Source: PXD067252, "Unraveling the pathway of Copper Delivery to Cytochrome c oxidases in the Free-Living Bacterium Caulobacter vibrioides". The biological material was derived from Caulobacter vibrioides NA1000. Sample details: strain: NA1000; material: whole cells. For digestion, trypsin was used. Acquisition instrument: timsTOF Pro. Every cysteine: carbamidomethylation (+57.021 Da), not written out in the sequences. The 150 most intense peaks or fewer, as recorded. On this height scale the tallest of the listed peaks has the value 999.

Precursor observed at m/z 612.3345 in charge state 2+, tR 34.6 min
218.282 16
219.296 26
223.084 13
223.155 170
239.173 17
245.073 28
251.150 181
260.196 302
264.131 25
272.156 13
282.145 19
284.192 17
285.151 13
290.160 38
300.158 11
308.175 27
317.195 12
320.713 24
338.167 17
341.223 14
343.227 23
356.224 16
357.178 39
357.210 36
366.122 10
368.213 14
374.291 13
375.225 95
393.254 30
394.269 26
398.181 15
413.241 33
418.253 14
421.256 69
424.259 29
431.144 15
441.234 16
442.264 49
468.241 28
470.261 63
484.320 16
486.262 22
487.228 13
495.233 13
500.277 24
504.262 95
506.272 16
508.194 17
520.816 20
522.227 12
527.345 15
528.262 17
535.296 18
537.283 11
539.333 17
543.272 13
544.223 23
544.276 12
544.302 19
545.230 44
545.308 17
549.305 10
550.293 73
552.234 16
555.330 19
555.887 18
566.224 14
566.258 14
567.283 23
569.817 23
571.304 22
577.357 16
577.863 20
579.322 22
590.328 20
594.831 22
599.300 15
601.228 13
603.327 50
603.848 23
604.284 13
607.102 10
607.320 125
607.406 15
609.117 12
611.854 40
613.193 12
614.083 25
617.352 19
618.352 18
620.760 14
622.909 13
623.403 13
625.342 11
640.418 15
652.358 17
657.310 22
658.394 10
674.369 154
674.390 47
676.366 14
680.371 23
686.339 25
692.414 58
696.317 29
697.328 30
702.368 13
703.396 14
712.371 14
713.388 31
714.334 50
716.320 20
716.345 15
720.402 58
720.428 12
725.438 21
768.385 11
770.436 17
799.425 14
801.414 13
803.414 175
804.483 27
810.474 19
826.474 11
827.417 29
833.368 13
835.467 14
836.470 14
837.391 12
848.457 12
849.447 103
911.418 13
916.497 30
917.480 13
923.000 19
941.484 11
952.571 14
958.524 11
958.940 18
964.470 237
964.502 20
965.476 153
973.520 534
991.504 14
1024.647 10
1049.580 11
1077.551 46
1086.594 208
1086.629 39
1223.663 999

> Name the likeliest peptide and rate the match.
HIGLEGIEDLK
Posterior probability: 99%

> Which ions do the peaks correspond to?
223.155: a2+
251.150: b2+
260.196: y2+
290.160: b3-H2O+
308.175: b3+
357.178: int. GLEG
357.210: y3-H2O+
375.225: y3+
413.241: int. IGLE
421.256: b4+
486.262: y4-H2O+
504.262: y4+
535.296: y10-NH3++
550.293: b5+
579.322: a6+
603.327: prec-H2O++
607.320: b6+
617.352: y5+
674.369: y6+
720.402: b7+
803.414: y7+
849.447: b8+
916.497: y8+
964.470: b9+
965.476: b9+ isotope
973.520: y9+
1077.551: b10+
1086.594: y10+
1223.663: prec+

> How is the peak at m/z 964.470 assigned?
m/z 964.470: b9+, the first 9 residues (HIGLEGIED), charge 1+.

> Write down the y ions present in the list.
y2, y3, y4, y5, y6, y7, y8, y9 and y10.